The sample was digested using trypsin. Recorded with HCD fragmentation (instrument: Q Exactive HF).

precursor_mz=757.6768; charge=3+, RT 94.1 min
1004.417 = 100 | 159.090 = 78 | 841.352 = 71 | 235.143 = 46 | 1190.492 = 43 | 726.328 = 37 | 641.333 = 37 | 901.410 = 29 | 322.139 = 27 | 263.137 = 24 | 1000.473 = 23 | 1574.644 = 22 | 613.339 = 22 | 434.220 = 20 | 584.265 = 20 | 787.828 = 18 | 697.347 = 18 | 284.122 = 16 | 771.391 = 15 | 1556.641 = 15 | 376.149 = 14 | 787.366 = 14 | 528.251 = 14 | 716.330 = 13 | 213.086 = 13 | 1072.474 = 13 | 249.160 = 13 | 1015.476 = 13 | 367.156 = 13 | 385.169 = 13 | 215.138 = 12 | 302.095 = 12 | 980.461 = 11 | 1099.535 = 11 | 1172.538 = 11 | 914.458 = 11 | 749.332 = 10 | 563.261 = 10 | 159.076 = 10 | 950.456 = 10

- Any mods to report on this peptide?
  None to report.

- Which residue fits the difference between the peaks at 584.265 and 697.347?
  That is a gap of 113.082, so it matches leucine or isoleucine (L/I) (residue mass 113.084).

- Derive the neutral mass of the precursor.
  With 1.00728 as the proton mass, (m/z − 1.00728) × 3 = 2270.009 Da.

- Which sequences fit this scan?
  YVSAYIPDATWYDYETGEK, 0.99

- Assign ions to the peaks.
  434.22: y4 | 563.26: y5 | 726.33: y6 | 841.35: y7 | 1004.42: y8 | 1190.49: y9 | 1574.64: y13 | 787.83: y13(2+) | 263.14: b2 | 584.27: b5 | 697.35: b6 | 980.46: b9 | 1556.64: y13-H2O | 235.14: a2 | 159.08: internal-SA | 213.09: internal-PD | 284.12: internal-PDA | 322.14: internal-SAY | 385.17: internal-PDAT | 159.09: immonium W

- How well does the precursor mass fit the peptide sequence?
  Since the calculated m/z is 757.6758, the error works out to +1.3 ppm.

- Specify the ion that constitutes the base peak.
  The ion observed at m/z 1004.417 is y8. It represents the last 8 residues (YDYETGEK), charge 1+.

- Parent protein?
  Sucrase-isomaltase, intestinal (Sis, F8VQM5, Mus musculus), residues 742 to 760.

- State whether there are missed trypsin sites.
  None.